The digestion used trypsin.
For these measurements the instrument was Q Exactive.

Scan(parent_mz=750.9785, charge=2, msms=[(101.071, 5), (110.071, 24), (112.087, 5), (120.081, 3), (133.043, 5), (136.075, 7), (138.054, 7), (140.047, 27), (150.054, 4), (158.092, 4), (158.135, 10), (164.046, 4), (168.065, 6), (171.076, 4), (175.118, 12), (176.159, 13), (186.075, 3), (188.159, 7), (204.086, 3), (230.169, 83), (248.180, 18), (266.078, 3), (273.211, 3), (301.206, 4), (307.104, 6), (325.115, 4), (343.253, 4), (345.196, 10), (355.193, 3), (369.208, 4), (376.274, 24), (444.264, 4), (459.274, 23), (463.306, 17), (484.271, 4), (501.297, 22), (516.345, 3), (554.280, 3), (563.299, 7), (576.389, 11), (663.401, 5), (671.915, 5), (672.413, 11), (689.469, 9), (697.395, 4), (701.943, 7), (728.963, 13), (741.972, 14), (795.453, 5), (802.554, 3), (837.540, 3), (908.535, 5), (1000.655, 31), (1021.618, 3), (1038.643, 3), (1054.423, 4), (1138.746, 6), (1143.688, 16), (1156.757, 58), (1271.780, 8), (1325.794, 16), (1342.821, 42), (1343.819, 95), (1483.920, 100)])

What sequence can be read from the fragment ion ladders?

Taking the precursor at m/z 750.9785 with its charge of 2+, we get a neutral mass of 1499.942 Da.

y series, read from the C-terminus, starting from water plus a proton (19.018):
y1 376.274: +357.256 = K(+229.16)
y2 463.306: +87.032 = S
y3 576.389: +113.083 = L/I
y4 689.469: +113.080 = L/I
y5 802.554: +113.085 = L/I
y7 1000.655: +198.101 = possibly P + T
y8 1156.757: +156.102 = R
Difference between MH+ and the last y ion: 344.19 = D with the terminal +229.16

b ions, from the N-terminus, starting at a proton (1.007):
b1 345.196: +344.189 = D with the terminal +229.16
b2 501.297: +156.101 = R
b ion 1038.643: +537.346 = a gap, not read here
Gap from the last b ion to MH+ - H2O: 444.30 = possibly K(+229.16) + S

So far the sequence reads (tmt)-DR[198.101]LLLSK(tmt), with masses in place of the unread parts. Leu and Ile weigh the same, so both are written L.

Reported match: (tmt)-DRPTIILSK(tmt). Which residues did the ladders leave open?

Gap 198.101 -> PT (198.100)
Whole peptide: calculated 1499.944 Da, measured 1499.942.

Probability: 99%
Explained peaks: 112.087 (imm R-NH3); 230.169 (cleaved tag); 345.196 (b1+); 376.274 (y1+); 463.306 (y2+); 484.271 (b2-NH3+); 501.297 (b2+); 576.389 (y3+); 689.469 (y4+); 741.972 (prec-H2O++); 795.453 (b5-NH3+); 802.554 (y5+); 908.535 (b6-NH3+); 1000.655 (y7+); 1021.618 (b7-NH3+); 1038.643 (b7+); 1138.746 (y8-H2O+); 1156.757 (y8+)